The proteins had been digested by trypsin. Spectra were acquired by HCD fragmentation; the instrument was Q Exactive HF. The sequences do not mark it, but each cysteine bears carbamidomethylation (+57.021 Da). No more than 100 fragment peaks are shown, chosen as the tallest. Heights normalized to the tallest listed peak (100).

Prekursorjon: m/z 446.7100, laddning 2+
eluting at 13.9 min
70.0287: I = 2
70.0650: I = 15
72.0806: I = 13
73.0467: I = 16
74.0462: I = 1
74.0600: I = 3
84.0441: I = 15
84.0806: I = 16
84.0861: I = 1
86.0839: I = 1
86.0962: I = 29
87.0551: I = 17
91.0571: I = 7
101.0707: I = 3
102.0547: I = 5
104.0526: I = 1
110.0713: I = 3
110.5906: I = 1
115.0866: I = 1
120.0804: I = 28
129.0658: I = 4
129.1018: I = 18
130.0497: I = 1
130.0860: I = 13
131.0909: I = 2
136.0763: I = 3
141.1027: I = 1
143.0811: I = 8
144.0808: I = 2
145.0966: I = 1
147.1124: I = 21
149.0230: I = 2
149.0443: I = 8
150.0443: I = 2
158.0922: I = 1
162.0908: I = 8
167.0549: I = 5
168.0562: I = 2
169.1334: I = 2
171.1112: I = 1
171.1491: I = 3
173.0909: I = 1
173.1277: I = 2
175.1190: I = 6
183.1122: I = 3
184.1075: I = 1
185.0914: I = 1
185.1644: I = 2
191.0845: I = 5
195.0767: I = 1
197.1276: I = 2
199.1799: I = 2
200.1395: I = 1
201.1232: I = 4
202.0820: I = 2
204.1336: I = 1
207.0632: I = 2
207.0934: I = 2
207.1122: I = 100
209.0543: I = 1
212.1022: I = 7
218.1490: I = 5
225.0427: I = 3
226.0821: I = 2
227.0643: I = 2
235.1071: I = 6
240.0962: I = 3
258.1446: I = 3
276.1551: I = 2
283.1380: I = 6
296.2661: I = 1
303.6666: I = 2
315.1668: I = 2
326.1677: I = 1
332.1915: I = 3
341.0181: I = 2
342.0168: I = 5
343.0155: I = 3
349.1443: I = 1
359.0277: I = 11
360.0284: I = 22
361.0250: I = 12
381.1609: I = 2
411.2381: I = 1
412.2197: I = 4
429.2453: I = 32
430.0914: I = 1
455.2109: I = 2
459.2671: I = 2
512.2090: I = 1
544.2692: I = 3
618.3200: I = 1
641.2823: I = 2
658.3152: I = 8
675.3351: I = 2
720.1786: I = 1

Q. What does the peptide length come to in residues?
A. It has 8 residues.

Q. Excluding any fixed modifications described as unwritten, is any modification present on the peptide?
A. None to report.

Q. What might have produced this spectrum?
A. SFNDPNAK [99%]

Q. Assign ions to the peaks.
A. 147.1124 (y1), 218.1490 (y2), 332.1915 (y3), 429.2453 (y4), 544.2692 (y5), 658.3152 (y6), 235.1071 (b2), 129.1018 (y1-H2O), 130.0860 (y1-NH3), 200.1395 (y2-H2O), 201.1232 (y2-NH3), 315.1668 (y3-NH3), 412.2197 (y4-NH3), 641.2823 (y6-NH3), 207.1122 (a2), 184.1075 (int PN-CO), 212.1022 (int PN), 283.1380 (int PNA), 70.0650 (Imm-P), 84.0806 (Imm-K-NH3), 87.0551 (Imm-N), 120.0804 (Imm-F), 131.0909 (y1-NH3 iso1)

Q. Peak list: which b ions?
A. b2.

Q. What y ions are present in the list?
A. y1, y2, y3, y4, y5 and y6.

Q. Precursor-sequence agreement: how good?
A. The m/z calculates to 446.7116, so the error is -3.6 ppm.

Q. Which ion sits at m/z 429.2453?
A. m/z 429.2453 corresponds to y4, i.e. the last 4 residues (PNAK), charge 1+.